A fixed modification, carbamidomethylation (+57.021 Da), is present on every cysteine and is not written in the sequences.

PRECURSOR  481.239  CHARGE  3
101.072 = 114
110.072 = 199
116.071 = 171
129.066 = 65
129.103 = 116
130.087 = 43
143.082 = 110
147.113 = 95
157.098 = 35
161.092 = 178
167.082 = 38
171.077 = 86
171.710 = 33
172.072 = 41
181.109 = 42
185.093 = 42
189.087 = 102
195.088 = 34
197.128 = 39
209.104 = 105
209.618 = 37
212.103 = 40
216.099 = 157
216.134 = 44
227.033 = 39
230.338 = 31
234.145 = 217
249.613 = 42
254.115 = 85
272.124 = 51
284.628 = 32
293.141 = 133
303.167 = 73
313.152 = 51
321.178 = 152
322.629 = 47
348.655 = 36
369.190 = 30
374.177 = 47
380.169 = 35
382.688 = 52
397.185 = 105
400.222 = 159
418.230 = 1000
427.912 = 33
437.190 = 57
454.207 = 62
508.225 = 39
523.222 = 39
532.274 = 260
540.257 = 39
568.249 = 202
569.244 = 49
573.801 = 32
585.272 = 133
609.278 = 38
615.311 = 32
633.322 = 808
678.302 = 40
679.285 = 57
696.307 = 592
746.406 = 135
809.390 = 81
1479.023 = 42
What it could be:
* STAHGNQLTNPSSK: 99%
Calculated monoisotopic mass: 1440.6957 Da
Matched intensity: 83%
Bonds covered: 11 of 13
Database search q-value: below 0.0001
From protein: Uncharacterized protein (LtaPh_1612200, A0A640KCQ4)
Measured neutral mass: 1440.695 Da
Peaks accounted for: 147.113 = y1, 234.145 = y2, 321.178 = y3, 161.092 = y3^2, 418.230 = y4, 209.618 = y4^2, 532.274 = y5, 633.322 = y6, 746.406 = y7, 189.087 = b2, 397.185 = b4, 454.207 = b5, 568.249 = b6, 284.628 = b6^2, 696.307 = b7, 348.655 = b7^2, 809.390 = b8, 129.103 = y1-18, 130.087 = y1-17, 216.134 = y2-18, 303.167 = y3-18, 400.222 = y4-18, 615.311 = y6-18, 171.077 = b2-18, 678.302 = b7-18, 679.285 = b7-17, 369.190 = a4, 540.257 = a6, 157.098 = internal PS-28, 167.082 = internal PS-18, 172.072 = internal GN, 181.109 = internal AH-28, 185.093 = internal PS, 195.088 = internal HG, 209.104 = internal AH, 212.103 = internal NP, 216.099 = internal TN, 254.115 = internal PSS-18, 272.124 = internal PSS, 313.152 = internal TNP, 380.169 = internal AHGN, 437.190 = internal HGNQ, 101.072 = Imm-Q, 110.072 = Imm-H

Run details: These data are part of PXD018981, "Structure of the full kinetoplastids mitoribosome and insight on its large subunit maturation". Species in the dataset: Leishmania tarentolae and Trypanosoma cruzi cruzi. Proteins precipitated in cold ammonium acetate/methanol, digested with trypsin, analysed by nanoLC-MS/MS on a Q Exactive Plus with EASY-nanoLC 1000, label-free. The protein sample was treated with trypsin for digestion. Fragmentation was carried out by HCD.